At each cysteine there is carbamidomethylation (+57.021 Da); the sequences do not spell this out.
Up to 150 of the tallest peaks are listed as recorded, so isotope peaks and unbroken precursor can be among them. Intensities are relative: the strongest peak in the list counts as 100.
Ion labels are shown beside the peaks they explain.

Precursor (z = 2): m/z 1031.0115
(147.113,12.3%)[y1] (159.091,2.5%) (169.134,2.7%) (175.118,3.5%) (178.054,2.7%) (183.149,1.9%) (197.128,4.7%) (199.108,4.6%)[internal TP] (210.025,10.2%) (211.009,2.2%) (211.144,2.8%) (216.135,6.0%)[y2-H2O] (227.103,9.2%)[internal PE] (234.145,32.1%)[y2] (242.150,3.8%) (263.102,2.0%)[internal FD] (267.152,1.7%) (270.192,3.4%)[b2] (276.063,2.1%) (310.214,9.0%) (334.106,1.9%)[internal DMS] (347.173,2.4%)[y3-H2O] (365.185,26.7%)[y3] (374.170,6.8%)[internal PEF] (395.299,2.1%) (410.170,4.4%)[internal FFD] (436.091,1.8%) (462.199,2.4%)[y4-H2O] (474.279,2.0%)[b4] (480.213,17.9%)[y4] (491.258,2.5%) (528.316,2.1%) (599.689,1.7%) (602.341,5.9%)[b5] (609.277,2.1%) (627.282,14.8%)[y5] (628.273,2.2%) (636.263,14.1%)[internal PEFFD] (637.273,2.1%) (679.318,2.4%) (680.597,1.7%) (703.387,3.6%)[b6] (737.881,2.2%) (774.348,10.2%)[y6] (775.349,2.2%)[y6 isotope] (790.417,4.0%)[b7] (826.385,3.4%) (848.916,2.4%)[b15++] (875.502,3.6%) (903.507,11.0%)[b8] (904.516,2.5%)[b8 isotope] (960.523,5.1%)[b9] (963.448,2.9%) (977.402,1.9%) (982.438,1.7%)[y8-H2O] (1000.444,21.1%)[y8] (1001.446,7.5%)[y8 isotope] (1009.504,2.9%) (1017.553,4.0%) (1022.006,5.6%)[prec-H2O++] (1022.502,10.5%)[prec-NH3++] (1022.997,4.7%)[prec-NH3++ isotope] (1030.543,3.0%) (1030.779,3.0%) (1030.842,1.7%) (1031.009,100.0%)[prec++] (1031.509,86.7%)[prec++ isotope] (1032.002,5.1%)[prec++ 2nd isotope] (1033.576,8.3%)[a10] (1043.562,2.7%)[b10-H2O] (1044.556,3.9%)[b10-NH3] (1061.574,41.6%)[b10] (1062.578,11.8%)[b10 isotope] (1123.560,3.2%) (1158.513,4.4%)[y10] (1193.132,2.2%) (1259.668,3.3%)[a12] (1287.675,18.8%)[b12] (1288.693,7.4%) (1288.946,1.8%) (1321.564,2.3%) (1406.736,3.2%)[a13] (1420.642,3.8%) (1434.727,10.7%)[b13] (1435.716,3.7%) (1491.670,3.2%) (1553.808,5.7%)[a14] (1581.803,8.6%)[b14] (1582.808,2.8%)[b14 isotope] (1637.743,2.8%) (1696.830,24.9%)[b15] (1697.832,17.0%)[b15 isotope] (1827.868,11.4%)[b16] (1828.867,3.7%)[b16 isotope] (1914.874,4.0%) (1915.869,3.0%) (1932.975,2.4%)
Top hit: RIGFQTSLGTPEFFDMSK
Assignment confidence: confident, 99%
Competing matches: none close
PTMs: none
Elemental formula: C93H141N23O28S
Calculated mass: 2060.0037 Da
Error: +2.3 ppm
From protein: Chromosome passenger complex (CPC) protein INCENP N terminal (LtaPh_3539500, A0A640KUY9)
Protein's organism: Leishmania tarentolae
Order taken from the database: R1-I2, G3-F4, P11-E12

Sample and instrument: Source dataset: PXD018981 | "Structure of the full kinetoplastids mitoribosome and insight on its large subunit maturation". The study covers Leishmania tarentolae and Trypanosoma cruzi cruzi. Cleavage enzyme: trypsin. Measured on Q Exactive (HCD).